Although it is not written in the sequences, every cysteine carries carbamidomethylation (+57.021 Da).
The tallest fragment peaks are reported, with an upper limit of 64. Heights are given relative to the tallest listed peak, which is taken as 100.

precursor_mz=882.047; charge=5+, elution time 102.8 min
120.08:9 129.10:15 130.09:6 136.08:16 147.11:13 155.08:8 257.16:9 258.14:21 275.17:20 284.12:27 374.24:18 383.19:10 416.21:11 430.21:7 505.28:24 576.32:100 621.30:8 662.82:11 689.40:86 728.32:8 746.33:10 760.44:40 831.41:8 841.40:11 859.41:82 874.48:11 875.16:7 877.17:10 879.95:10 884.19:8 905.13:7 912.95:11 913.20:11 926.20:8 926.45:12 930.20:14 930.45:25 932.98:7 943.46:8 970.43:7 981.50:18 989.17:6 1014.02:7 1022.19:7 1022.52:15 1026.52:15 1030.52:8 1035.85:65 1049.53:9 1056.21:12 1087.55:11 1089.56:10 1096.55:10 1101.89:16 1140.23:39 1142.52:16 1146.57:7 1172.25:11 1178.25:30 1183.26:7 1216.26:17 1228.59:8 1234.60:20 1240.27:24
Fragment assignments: y1 +K = 147.11, y2 +Q = 275.17, y3 +V = 374.24, y4 +M = 505.28, y5 +A = 576.32, y6 +I = 689.40, y7 +A = 760.44, y8 +N = 874.48, y26+++ = 1022.19, y31+++ = 1183.26, b6 = 746.33, b7 +L = 859.41, b7++ = 430.21, b10 +PGE = 1142.52, b11++ +V = 621.30, b25+++ = 981.50, b26+++ +Y = 1035.85, b28+++ +PT = 1101.89, b29+++ +D = 1140.23, b30+++ +N = 1178.25, b31+++ +N = 1216.26, y1-H2O = 129.10, y1-NH3 = 130.09, y2-H2O = 257.16, y2-NH3 = 258.14, b6-H2O = 728.32, b7-H2O = 841.40, b12-H2O++ = 662.82, a7 = 831.41, PG internal = 155.08, PGE internal = 284.12, PGEV internal = 383.19, Imm-F = 120.08, Imm-Y = 136.08, y26+++ 13C = 1022.52
Putative peptide: EMNRQSLPGEVTFMPLNRLQVRDMVYPTDNNAIAMVQK
Probability: 0.90
Formula: C189H309N55O58S4
Monoisotopic mass: 4405.1803 Da
Explained intensity: 72%
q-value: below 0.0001
Protein: Structural maintenance of chromosomes protein (LOC113505843, A0A7E5WUG4)
Residues: 576-613
Organism: Trichoplusia ni
Precursor neutral mass: 4405.199 Da

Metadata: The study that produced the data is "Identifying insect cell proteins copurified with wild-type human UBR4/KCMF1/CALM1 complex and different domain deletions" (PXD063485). The sample comes from Trichoplusia ni. Experimental condition: strain: High Five cells; material: purified recombinant human UBR4/KCMF1/CALM1 complex with copurified insect proteins; extract: HisTrap affinity and size-exclusion purification. Enzymatic digestion was performed using trypsin. Setup: Orbitrap Exploris 480, HCD.